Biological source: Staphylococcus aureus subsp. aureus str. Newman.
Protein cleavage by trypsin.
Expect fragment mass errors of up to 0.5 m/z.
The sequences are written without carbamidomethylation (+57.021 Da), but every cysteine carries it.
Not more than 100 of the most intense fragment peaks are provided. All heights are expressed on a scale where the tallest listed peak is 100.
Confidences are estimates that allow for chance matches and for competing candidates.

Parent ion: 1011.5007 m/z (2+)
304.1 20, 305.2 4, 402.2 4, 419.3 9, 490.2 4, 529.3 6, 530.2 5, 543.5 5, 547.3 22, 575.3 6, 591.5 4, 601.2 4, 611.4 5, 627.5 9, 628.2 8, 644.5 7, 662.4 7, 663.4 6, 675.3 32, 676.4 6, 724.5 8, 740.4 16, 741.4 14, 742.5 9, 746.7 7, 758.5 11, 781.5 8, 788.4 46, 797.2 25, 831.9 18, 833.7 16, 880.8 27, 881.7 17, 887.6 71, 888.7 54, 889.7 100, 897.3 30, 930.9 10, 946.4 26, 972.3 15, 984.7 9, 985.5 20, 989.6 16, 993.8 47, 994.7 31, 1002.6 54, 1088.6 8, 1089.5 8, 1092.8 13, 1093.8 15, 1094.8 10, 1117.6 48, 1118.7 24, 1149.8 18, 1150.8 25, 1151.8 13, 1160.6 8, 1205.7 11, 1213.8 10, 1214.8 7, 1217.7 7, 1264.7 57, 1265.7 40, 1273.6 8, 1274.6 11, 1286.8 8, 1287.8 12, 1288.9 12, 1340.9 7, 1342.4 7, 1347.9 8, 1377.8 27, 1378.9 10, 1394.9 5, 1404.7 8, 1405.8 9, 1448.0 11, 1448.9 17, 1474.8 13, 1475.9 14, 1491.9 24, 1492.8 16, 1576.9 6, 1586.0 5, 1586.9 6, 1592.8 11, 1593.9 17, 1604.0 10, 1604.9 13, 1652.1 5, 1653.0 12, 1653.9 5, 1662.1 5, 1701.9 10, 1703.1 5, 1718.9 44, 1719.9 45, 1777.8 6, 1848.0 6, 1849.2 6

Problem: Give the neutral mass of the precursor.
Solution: Computed: 2020.987 Da. Method: (m/z − 1.00728) × 2.

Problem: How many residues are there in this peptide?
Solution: A total of 17 residues.

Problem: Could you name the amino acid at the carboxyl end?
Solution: Arginine, symbol R.

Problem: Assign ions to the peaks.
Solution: 889.7 is y15++, 887.6 is y7, 1264.7 is y10, 1117.6 is y9, 788.4 is y6, 1719.9 is b15 13C, 1718.9 is b15, 1265.7 is y10 13C, 675.3 is y5, 1377.8 is y11, 946.4 is y16++, 797.2 is y13++, 1491.9 is y12, 1118.7 is y9 13C, 547.3 is y4, 985.5 is y8-NH3, 304.1 is y2, 740.4 is b7-H2O, 1492.8 is y12 13C, 1475.9 is b13, 1604.9 is b14 13C, 1474.8 is y12-NH3, 758.5 is b7, 1592.8 is y13, 1604.0 is b14, 1701.9 is b15-NH3, 1378.9 is y11 13C, 627.5 is b6-H2O, 419.3 is y3, 1347.9 is b12, 1217.7 is b11-NH3, 746.7 is y12++, 1586.9 is b14-NH3, 1848.0 is b16, 529.3 is y4-H2O, 676.4 is y5 13C, 1777.8 is y15, 1586.0 is b14-H2O, 1703.1 is b15-NH3 13C

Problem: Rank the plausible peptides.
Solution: MIGQTNLFDDVLKQDER, near certain, 99%